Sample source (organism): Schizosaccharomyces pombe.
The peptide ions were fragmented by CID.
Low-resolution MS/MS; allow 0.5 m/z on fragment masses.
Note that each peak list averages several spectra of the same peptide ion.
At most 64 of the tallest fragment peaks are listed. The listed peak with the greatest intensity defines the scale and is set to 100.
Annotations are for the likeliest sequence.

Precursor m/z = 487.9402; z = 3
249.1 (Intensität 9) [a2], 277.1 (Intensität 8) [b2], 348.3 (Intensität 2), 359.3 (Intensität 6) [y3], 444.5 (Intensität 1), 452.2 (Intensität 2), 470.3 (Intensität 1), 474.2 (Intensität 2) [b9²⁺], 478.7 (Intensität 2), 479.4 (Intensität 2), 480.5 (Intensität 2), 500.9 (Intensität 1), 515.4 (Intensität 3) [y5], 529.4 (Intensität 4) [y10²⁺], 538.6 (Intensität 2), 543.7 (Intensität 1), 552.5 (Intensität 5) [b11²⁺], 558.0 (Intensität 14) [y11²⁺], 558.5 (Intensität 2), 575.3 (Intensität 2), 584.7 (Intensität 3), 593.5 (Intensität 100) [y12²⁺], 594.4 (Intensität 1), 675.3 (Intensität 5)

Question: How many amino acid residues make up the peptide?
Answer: 14 residues in total.

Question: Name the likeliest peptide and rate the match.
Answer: LYAGGIKDEGVLAR
Confidence: confident
Close rivals: none

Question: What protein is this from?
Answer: Protein kinase wis1 (wis1, P33886), residues 406 to 419.

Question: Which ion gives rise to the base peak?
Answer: Peak m/z 593.5 -> y12²⁺: the last 12 residues (AGGIKDEGVLAR), charge 2+.

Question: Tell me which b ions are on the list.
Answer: b2, b9 and b11.

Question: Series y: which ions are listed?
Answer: y3, y5, y10, y11 and y12.